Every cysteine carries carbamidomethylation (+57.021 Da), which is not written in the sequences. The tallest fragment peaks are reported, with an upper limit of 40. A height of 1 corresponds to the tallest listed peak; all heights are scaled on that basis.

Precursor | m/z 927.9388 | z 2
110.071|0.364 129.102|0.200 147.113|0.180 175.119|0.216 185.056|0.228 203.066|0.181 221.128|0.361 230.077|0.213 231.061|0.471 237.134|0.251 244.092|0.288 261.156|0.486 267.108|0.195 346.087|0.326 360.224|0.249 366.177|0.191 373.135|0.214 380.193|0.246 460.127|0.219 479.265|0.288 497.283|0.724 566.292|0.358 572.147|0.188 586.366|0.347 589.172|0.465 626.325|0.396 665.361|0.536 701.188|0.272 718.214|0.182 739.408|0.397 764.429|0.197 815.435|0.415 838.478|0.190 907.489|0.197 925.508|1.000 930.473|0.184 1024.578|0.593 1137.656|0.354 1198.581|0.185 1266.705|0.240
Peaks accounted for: imm(H) (110.07); y1-H2O (129.10); y1 (147.11); a2 (203.07); int DN (230.08); b2 (231.06); int HV (237.13); int NE (244.09); y2 (261.16); int EH (267.11); b3 (346.09); y3 (360.22); int EHV (366.18); int NEE (373.14); int IEH (380.19); b4 (460.13); y4 (497.28); b5-NH3 (572.15); b5 (589.17); y5 (626.33); b6-NH3 (701.19); b6 (718.21); y6 (739.41); y7 (838.48); y8 (925.51); y9 (1024.58); y10 (1137.66); y11 (1266.71)
ID: DDDNEELVSVIEHVNK (near certain)
Monoisotopic mass: 1853.8643 Da | Mass error: -0.7 ppm | Share of listed intensity explained: 73% | Bond coverage: 14 of 15 | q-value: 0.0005 | Measured neutral mass: 1853.863 Da

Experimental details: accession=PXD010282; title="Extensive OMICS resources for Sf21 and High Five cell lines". Species in the dataset: Spodoptera frugiperda and Trichoplusia ni. Experimental condition: strain: Sf21; material: cells; extract: tryptic peptides, high pH reversed-phase prefractionated; method: MaxQuant Andromeda peak list, HCD FTMS. The proteins were cleaved with trypsin. Note that fragments of known charge are reported as if singly charged.